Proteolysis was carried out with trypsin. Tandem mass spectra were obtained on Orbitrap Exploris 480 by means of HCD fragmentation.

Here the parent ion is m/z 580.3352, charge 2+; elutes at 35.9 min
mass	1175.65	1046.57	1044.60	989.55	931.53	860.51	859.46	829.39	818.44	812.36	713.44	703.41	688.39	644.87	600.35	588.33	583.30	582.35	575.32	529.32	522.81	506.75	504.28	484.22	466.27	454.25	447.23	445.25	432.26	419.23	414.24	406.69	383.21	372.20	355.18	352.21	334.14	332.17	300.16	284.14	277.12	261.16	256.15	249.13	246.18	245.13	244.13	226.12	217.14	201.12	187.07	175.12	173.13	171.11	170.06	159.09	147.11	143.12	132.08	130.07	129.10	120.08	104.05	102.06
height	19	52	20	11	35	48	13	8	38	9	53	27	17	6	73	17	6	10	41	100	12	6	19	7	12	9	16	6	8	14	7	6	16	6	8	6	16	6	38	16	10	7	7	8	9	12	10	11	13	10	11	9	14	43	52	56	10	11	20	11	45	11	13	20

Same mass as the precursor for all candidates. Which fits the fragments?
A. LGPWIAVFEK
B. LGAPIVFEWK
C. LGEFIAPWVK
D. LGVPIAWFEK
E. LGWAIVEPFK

Chosen: C (LGEFIAPWVK).

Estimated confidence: near certain
What each peak is:
- y4, 529.32
- y5, 600.35
- W immonium, 159.09
- y6, 713.44
- y9, 1046.57
- y7, 860.51
- y1-H2O, 129.10
- b2, 171.11
- b3, 300.16
- E immonium, 102.06
- int PWV, 383.21
- int PW, 284.14
- b4, 447.23
- int GEF, 334.14
- a4, 419.23
- a2, 143.12
- y8, 989.55
- int GE, 187.07
- F immonium, 120.08
- int EF, 277.12
- y1, 147.11
- y2, 246.18
- int APWV, 454.25
- int EF-CO, 249.13
- int APW, 355.18
- y3, 432.26
- int FI, 261.16
- int PW-CO, 256.15
Probably co-isolated: WADKVGGDISIMLLDKASLER [z=4] - y1 175.12, y4 504.28, y5 575.32, y6 703.41, y7 818.44, b8 829.39, y8 931.53, y9 1044.60, y10 1175.65